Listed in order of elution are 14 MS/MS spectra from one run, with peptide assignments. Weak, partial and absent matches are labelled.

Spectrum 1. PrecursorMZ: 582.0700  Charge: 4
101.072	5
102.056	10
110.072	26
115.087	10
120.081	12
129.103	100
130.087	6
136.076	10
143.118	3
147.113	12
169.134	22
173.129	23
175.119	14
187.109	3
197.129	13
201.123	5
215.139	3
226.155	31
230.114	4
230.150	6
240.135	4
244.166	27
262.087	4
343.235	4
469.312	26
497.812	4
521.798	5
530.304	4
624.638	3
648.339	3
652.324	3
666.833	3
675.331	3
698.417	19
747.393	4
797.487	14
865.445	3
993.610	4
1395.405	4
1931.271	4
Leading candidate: TKIKELNNTC[Carbamidomethyl]EPVVTQPKPK selected as M+1 [low]; alternatively TKIKELN[Deamidated]NTC[Carbamidomethyl]EPVVTQPKPK [very low]; alternatively TKIKELNN[Deamidated]TC[Carbamidomethyl]EPVVTQPKPK [very low]
Source protein: Heat shock protein 105 kDa (HSPH1, Q92598)
Fragment matches (best match): [(129.103, "y1-H2O"), (226.155, "y2-H2O"), (244.166, "y2"), (469.312, "y4"), (698.417, "y6"), (797.487, "y7"), (147.113, "y1"), (102.056, "immonium E"), (130.087, "y1-NH3"), (230.150, "b2"), (101.072, "immonium Q"), (521.798, "b9++"), (343.235, "b3"), (993.610, "y9")]

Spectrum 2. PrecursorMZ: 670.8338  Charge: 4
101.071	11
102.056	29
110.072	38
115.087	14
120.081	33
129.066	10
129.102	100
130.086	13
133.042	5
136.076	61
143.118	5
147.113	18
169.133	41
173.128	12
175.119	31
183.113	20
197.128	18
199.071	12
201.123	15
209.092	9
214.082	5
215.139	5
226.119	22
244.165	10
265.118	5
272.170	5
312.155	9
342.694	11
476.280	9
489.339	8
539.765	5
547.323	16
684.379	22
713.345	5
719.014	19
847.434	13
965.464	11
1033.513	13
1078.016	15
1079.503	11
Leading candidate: LSEPVPQTNAHESKEWYHASLTR [fairly high]
Modifications: none | Source protein: 1-phosphatidylinositol 4,5-bisphosphate phosphodiesterase gamma-1 (PLCG1, P19174)
Fragment matches: [(136.076, "immonium Y"), (169.133, "internal PV-CO"), (110.072, "immonium H"), (175.119, "y1"), (102.056, "immonium E"), (684.379, "y6"), (226.119, "internal PQ"), (183.113, "b2-H2O"), (719.014, "y18+++"), (197.128, "internal PV"), (547.323, "y5"), (1078.016, "y18++"), (201.123, "b2"), (1033.513, "y8"), (847.434, "y7"), (173.128, "a2"), (101.071, "immonium Q"), (342.694, "y6++"), (965.464, "y16++"), (476.280, "y4"), (312.155, "b3-H2O"), (215.139, "internal LT")]

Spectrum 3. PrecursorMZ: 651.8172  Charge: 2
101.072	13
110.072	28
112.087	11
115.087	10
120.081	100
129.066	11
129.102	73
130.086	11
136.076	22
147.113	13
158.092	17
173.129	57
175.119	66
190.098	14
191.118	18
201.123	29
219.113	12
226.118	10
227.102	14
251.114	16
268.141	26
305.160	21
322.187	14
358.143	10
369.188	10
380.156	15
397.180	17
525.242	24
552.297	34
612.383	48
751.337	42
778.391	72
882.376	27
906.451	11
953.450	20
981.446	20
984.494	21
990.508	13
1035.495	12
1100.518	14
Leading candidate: [Gln->pyro-Glu]-QREQPEMVFR [high]
Modifications: cyclisation to pyroglutamate on the N-terminus | Source protein: Protein transport protein Sec24D (SEC24D, O94855)
Fragment matches: [(120.081, "immonium F"), (778.391, "y6"), (175.119, "y1"), (751.337, "b6"), (552.297, "y4"), (882.376, "b7"), (268.141, "b2"), (525.242, "b4"), (305.160, "y2-NH3"), (953.450, "a8"), (981.446, "b8"), (158.092, "y1-NH3"), (397.180, "b3"), (251.114, "b2-NH3"), (380.156, "b3-NH3"), (227.102, "internal PE"), (322.187, "y2"), (101.072, "immonium Q"), (1035.495, "y8"), (906.451, "y7"), (112.087, "immonium R-NH3"), (226.118, "internal QP"), (369.188, "a3"), (358.143, "internal PEM")]

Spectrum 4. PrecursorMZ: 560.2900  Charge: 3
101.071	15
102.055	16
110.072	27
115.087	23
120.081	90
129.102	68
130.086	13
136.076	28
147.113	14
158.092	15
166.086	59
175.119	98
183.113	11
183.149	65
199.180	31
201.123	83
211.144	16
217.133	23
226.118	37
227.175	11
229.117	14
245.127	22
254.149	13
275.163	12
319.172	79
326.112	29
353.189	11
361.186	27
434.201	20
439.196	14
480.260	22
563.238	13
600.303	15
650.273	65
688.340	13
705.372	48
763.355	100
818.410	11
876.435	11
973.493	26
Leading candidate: FKGFPQPILSEDGSR selected as M+1 [fairly high]
Modifications: none | Source protein: Myoferlin (MYOF, Q9NZM1)
Fragment matches: [(763.355, "y7"), (175.119, "y1"), (120.081, "immonium F"), (201.123, "internal LS"), (319.172, "y3"), (183.149, "internal PI-CO"), (650.273, "y6"), (705.372, "b6"), (226.118, "internal PQ"), (199.180, "internal IL-CO"), (973.493, "y9"), (480.260, "b4"), (245.127, "y2-NH3"), (434.201, "y4"), (211.144, "internal PI"), (102.055, "immonium E"), (101.071, "immonium Q"), (158.092, "y1-NH3"), (563.238, "y5"), (688.340, "b6-NH3"), (183.113, "internal LS-H2O"), (876.435, "y8"), (227.175, "internal IL"), (353.189, "b6++")]

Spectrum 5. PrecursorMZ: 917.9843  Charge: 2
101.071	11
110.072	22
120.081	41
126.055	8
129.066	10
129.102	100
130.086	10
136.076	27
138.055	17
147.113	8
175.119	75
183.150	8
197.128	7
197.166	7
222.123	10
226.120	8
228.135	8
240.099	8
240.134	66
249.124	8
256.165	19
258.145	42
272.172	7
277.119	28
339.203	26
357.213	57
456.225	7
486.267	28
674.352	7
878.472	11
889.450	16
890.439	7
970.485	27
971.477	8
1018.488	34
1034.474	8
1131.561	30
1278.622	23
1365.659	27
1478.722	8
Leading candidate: EKVISFIENTSTPVDR [high]
Modifications: none | Source protein: TBC1 domain family member 23 (TBC1D23, Q9NUY8)
Fragment matches: [(175.119, "y1"), (240.134, "b2-H2O"), (357.213, "b3"), (258.145, "b2"), (120.081, "immonium F"), (1018.488, "y9"), (1131.561, "y10"), (486.267, "y4"), (1365.659, "y12"), (339.203, "b3-H2O"), (1278.622, "y11"), (889.450, "y8"), (1478.722, "y13"), (674.352, "y6"), (197.128, "internal PV")]

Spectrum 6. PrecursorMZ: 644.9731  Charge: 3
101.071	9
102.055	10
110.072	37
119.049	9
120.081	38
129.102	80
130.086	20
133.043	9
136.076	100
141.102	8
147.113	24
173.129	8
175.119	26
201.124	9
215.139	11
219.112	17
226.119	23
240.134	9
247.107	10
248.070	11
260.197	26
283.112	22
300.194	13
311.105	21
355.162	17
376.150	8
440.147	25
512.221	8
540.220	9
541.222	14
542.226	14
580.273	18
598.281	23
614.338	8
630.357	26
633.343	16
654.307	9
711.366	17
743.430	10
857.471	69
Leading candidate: M[Oxidation]YELSC[Carbamidomethyl]YLPQEKDLK [fairly high]
Modifications: oxidation on M1 and carbamidomethylation on C6 | Source protein: Myoferlin (MYOF, Q9NZM1)
Fragment matches: [(136.076, "immonium Y"), (129.102, "y1-H2O"), (857.471, "y7"), (260.197, "y2"), (440.147, "b3"), (147.113, "y1"), (598.281, "internal PQEKD"), (283.112, "a2"), (311.105, "b2"), (130.086, "y1-NH3"), (355.162, "internal PQE"), (711.366, "internal PQEKDL"), (247.107, "b2-CH4SO"), (102.055, "immonium E"), (133.043, "immonium C(cam)"), (101.071, "immonium Q"), (376.150, "b3-CH4SO")]

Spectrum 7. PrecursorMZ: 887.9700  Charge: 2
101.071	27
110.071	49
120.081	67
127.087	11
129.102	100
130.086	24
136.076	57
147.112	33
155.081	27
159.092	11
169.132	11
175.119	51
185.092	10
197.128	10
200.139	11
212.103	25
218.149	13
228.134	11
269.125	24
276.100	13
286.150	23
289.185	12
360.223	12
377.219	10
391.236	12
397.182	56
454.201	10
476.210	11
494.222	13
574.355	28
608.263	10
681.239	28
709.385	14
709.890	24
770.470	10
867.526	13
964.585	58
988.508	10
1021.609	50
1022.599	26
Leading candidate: QLDPGGGQ[Deamidated]GPPPVTLAAAK [low]; alternatively Q[Deamidated]LDPGGGQGPPPVTLAAAK [low]
Too few site-determining ions to place the modification firmly.
Source protein: Integrin alpha-3 (ITGA3, P26006)
Fragment matches (best match): [(129.102, "y1-H2O"), (964.585, "y10"), (1021.609, "y11"), (147.112, "y1"), (574.355, "y6"), (101.071, "a1"), (212.103, "internal PGG"), (130.086, "y1-NH3"), (709.890, "y16++"), (269.125, "internal PGGG"), (867.526, "y9"), (218.149, "y2"), (494.222, "b5-NH3"), (360.223, "y4"), (289.185, "y3"), (391.236, "internal PPPV"), (200.139, "y2-H2O"), (770.470, "y8"), (608.263, "b7-NH3")]

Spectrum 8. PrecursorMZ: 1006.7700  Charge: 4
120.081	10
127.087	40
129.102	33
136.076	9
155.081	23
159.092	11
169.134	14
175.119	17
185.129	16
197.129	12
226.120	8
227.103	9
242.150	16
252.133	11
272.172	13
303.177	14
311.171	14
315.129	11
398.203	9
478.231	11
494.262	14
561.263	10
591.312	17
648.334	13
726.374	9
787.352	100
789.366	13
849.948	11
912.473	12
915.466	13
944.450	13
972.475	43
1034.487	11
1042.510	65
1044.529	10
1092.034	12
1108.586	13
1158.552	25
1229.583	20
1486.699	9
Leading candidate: LAGPPGPELPVAGEKNEALVPVNSSLQEAWGKPEEEQR selected as M+1 [fairly high]
Modifications: none | Source protein: FYVE and coiled-coil domain-containing protein 1 (FYCO1, Q9BQS8)
Fragment matches: [(787.352, "y6"), (1042.510, "y18++"), (972.475, "y8"), (127.087, "internal GP-CO"), (1158.552, "y9"), (155.081, "internal GP"), (1229.583, "y10"), (591.312, "internal PPGPEL"), (175.119, "y1"), (242.150, "b3"), (185.129, "b2"), (303.177, "y2"), (169.134, "internal PV-CO"), (494.262, "internal PGPEL"), (311.171, "internal PVN"), (915.466, "y7"), (944.450, "y16++"), (197.129, "internal PV"), (912.473, "b19-NH3++"), (1092.034, "y19++"), (159.092, "immonium W"), (315.129, "internal NEA"), (252.133, "internal GPP"), (478.231, "y8-NH3++"), (561.263, "y4"), (227.103, "internal PE"), (398.203, "internal PVNS"), (1486.699, "y12"), (226.120, "internal AGP")]

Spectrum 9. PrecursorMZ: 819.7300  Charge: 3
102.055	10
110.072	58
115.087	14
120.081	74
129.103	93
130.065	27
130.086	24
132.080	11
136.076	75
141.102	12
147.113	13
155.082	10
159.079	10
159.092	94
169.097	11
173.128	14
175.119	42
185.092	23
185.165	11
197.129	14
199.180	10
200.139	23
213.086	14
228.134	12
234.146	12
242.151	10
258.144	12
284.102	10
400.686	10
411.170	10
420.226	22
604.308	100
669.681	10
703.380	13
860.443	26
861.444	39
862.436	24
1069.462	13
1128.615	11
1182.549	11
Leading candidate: TGPFAEHSNQLWN[Deamidated]ISAVPSWSK [medium]; alternatively TGPFAEHSNQLWNISAVPSWSK selected as M+1 [very low]
Deamidation and a 13C precursor both add about 1 Da.
Source protein: Serine/threonine-protein phosphatase 2A activator (PTPA, Q15257)
Fragment matches (best match): [(604.308, "y5"), (159.092, "immonium W"), (129.103, "y1-H2O"), (120.081, "immonium F"), (110.072, "immonium H"), (861.444, "y8"), (130.086, "y1-NH3"), (185.092, "internal PS"), (420.226, "y3"), (197.129, "internal VP"), (1069.462, "b10"), (147.113, "y1"), (703.380, "y6"), (228.134, "a3"), (258.144, "internal SAV"), (234.146, "y2"), (1182.549, "b11"), (242.151, "internal QL"), (159.079, "b2"), (102.055, "immonium E"), (155.082, "internal GP")]

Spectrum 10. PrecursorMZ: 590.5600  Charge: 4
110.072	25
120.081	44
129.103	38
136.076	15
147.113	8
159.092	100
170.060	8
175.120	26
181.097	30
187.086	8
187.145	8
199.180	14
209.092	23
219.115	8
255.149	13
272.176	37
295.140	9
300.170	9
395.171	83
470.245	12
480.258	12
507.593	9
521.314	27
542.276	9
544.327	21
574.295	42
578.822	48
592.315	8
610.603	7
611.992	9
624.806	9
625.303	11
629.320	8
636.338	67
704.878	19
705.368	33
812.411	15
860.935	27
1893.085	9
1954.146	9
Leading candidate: EPWLLPSQHN[Deamidated]DIIRDALGQR [fairly high]
Modifications: deamidation on N10 | Source protein: Neutral alpha-glucosidase AB (GANAB, Q14697)
Fragment matches: [(159.092, "immonium W"), (395.171, "b3-H2O"), (636.338, "y11++"), (578.822, "y10++"), (574.295, "y15+++"), (272.176, "internal WL-CO"), (860.935, "y15++"), (521.314, "y9++"), (175.120, "y1"), (110.072, "immonium H"), (209.092, "b2-H2O"), (544.327, "y5"), (704.878, "y12++"), (812.411, "y14++"), (470.245, "y12+++"), (611.992, "y16+++"), (300.170, "internal WL")]

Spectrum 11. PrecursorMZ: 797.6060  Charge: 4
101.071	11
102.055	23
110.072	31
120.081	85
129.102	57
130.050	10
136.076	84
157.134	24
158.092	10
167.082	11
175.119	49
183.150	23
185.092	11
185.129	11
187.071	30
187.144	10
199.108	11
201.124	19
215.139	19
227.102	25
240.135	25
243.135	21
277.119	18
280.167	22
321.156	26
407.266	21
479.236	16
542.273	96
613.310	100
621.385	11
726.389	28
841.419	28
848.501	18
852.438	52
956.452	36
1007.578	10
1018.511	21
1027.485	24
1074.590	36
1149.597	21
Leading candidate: GSLVKDSQYEM[Oxidation]DSEFEGELADDLAGFYR [fairly high]
Modifications: oxidation on M11 | Source protein: Aminopeptidase N (ANPEP, P15144)
Fragment matches: [(613.310, "y5"), (542.273, "y4"), (120.081, "immonium F"), (136.076, "immonium Y"), (175.119, "y1"), (956.452, "y8"), (187.071, "internal EG"), (726.389, "y6"), (841.419, "y7"), (321.156, "y2-NH3"), (240.135, "b3-H2O"), (1027.485, "y9"), (157.134, "internal LA-CO"), (102.055, "immonium E"), (243.135, "internal EL"), (215.139, "internal EL-CO"), (201.124, "internal SL"), (277.119, "internal EF"), (185.129, "internal LA"), (101.071, "immonium Q"), (158.092, "y1-NH3")]

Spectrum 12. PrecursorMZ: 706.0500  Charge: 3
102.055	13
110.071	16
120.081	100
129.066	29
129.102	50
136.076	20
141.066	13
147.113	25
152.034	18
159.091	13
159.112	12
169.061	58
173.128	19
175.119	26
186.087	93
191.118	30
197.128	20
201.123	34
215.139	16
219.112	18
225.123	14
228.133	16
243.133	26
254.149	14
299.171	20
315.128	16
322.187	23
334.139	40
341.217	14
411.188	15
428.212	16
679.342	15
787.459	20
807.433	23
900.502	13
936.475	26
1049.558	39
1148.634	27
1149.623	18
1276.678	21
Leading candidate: GQLEAN[Deamidated]LLQVLEKVEEFR [medium]; alternatively GQLEANLLQVLEKVEEFR selected as M+1 [very low]; alternatively GQLEANLLQ[Deamidated]VLEKVEEFR [very low]
Source protein: Keratin, type II cytoskeletal 80 (KRT80, Q6KB66)
Fragment matches (best match): [(120.081, "immonium F"), (186.087, "b2"), (169.061, "b2-NH3"), (1049.558, "y8"), (1148.634, "y9"), (936.475, "y7"), (243.133, "internal LE"), (175.119, "y1"), (322.187, "y2"), (807.433, "y6"), (1276.678, "y10"), (299.171, "b3"), (428.212, "b4"), (215.139, "internal LE-CO"), (228.133, "internal QV"), (411.188, "b4-NH3"), (679.342, "y5"), (225.123, "internal LE-H2O"), (341.217, "internal LQV"), (102.055, "immonium E")]

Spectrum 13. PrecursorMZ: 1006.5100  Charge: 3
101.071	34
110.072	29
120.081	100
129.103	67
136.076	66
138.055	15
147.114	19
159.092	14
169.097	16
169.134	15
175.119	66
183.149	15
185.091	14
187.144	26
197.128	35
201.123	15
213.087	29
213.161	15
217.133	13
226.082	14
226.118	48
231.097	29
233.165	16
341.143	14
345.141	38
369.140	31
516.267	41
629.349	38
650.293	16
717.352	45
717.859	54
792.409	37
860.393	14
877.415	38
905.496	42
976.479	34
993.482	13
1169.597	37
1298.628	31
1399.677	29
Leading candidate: FPQNYNLVTENLALTEYTLYLGFHR selected as M+1 [medium]; alternatively FPQNYNLVTEN[Deamidated]LALTEYTLYLGFHR [very low]
Deamidation and a 13C precursor both add about 1 Da.
Source protein: Ubiquitin conjugation factor E4 A (UBE4A, Q14139)
Fragment matches (best match): [(120.081, "immonium F"), (136.076, "immonium Y"), (175.119, "y1"), (226.118, "internal PQ"), (905.496, "y7"), (516.267, "y4"), (629.349, "y5"), (345.141, "internal TEN"), (877.415, "b7"), (1169.597, "y9"), (792.409, "y6"), (976.479, "b8"), (101.071, "immonium Q"), (1298.628, "y10"), (213.087, "internal TE-H2O"), (1399.677, "y11"), (110.072, "immonium H"), (231.097, "internal TE"), (650.293, "b5"), (201.123, "internal VT"), (860.393, "b7-NH3"), (217.133, "a2")]

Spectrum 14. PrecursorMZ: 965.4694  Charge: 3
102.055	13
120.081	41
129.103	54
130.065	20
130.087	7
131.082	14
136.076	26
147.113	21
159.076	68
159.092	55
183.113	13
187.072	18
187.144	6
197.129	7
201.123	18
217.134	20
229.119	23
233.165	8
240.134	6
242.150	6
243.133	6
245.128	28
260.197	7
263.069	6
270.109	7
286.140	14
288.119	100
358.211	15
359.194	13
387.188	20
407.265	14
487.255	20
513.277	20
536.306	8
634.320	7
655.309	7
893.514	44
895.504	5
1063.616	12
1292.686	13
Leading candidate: TGEVLDTKYFDM[Oxidation]WGGDVAPFIEFLK [fairly high]
Modifications: oxidation on M12 | Source protein: Protein FAM3C (FAM3C, Q92520)
Fragment matches: [(288.119, "b3"), (159.076, "b2"), (159.092, "immonium W"), (129.103, "y1-H2O"), (893.514, "y7"), (120.081, "immonium F"), (245.128, "internal PF"), (136.076, "immonium Y"), (229.119, "internal EV"), (147.113, "y1"), (217.134, "internal PF-CO"), (387.188, "b4"), (487.255, "internal PFIE"), (201.123, "internal EV-CO"), (187.072, "internal GE"), (358.211, "internal PFI"), (286.140, "internal GEV"), (407.265, "y3"), (131.082, "a2"), (1292.686, "y12"), (359.194, "a4"), (102.055, "immonium E"), (1063.616, "y9"), (536.306, "y4"), (130.087, "y1-NH3"), (260.197, "y2"), (634.320, "internal PFIEF"), (270.109, "b3-H2O"), (263.069, "internal DM[Oxidation]"), (243.133, "internal IE")]

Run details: The sample material stems from Homo sapiens. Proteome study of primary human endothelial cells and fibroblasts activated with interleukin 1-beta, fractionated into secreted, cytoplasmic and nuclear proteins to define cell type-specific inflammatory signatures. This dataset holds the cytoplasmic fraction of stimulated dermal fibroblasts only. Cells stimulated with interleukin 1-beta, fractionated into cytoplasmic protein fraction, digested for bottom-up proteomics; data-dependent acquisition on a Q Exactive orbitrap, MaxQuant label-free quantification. Sample conditions: material: primary fibroblasts; treatment: interleukin 1-beta; extract: cytoplasmic fraction; method: Q Exactive, data-dependent, label-free. Proteins were digested with trypsin. The fragments were produced by HCD.